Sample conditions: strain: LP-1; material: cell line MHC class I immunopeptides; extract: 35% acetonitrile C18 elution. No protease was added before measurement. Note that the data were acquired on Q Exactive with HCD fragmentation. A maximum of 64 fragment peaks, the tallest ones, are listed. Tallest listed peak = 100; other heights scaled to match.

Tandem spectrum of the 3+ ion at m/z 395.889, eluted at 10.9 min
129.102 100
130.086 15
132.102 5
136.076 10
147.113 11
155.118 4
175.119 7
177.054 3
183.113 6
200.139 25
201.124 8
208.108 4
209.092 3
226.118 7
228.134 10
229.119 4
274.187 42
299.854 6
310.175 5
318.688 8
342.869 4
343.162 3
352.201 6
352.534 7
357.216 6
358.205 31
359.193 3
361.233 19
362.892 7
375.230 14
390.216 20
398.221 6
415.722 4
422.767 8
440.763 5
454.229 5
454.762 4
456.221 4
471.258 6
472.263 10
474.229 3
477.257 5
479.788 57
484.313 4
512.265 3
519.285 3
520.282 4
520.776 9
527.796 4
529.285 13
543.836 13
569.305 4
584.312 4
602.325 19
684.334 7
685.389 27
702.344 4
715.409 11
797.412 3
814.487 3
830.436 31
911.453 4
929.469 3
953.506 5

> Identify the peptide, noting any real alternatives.
KNLDISRPDK (confident, 99%)

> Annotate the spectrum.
{"147.113": "y_1+ +K", "359.193": "y_3+ +PD", "602.325": "y_5+ +SR", "715.409": "y_6+ +I", "358.205": "y_6++", "830.436": "y_7+ +D", "415.722": "y_7++", "472.263": "y_8++ +L", "529.285": "y_9++ +N", "471.258": "b_4+", "520.282": "b_9++", "129.102": "y_1-H2O+", "130.086": "y_1-NH3+", "584.312": "y_5-H2O+", "520.776": "y_9-NH3++", "226.118": "b_2-NH3+", "454.229": "b_4-NH3+", "390.216": "p-NH3+++", "343.162": "internal-NLD", "456.221": "internal-SRPD"}

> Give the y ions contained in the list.
y1, y3, y5, y6, y7, y8 and y9.

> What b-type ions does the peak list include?
b4 and b9.

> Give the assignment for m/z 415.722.
The ion y_7++ accounts for m/z 415.722: the last 7 residues (DISRPDK), charge 2+.